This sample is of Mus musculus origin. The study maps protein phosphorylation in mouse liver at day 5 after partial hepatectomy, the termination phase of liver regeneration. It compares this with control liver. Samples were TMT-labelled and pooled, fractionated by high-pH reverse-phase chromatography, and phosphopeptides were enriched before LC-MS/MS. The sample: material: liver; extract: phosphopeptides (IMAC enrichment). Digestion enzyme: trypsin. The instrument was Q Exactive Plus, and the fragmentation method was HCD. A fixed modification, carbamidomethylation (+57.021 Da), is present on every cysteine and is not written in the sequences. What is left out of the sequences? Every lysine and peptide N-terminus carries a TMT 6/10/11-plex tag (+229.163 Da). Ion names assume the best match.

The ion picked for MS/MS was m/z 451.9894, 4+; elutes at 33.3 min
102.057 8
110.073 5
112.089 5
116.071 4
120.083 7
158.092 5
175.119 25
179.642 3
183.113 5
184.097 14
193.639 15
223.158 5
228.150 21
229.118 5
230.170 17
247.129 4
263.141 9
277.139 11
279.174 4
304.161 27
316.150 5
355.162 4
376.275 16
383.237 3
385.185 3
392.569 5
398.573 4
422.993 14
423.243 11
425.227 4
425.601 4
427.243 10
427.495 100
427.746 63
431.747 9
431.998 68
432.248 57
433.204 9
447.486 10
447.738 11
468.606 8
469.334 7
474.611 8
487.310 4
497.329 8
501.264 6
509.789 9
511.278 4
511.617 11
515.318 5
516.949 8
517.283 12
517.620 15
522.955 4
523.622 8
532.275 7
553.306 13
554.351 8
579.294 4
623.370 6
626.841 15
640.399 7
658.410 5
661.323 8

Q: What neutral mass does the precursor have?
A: The value is 1803.928 Da, the product of (m/z − 1.00728) and 4.

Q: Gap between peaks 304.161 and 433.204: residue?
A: For a gap of 129.043, the match is glutamate (E), with residue mass 129.043.

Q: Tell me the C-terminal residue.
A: Arginine (R).

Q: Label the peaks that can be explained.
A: y1 (175.119) | y2 (304.161) | y3 (433.204) | y4 (532.275) | y6^2 (509.789) | y7^2 (553.306) | y8^2 (626.841) | b1^2 (193.639) | b2^2 (277.139) | b6^3 (425.227) | b8^3 (501.264) | y1-NH3 (158.092) | b2-H3PO4^2 (228.150) | b4-H2O^2 (385.185) | precursor-H3PO4^4 (427.495) | precursor-H2O^4 (447.486) | immonium F (120.083) | whole tag (230.170) | precursor-H3PO4^4 iso1 (427.746) | precursor-H2O^4 iso1 (447.738)

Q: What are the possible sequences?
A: RS[+79.9663]FSKEVEER
Certainty: almost certain, 98%

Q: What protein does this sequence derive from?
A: Eukaryotic translation initiation factor 4 gamma 1 (Eif4g1, Q6NZJ6), residues 1186 to 1195.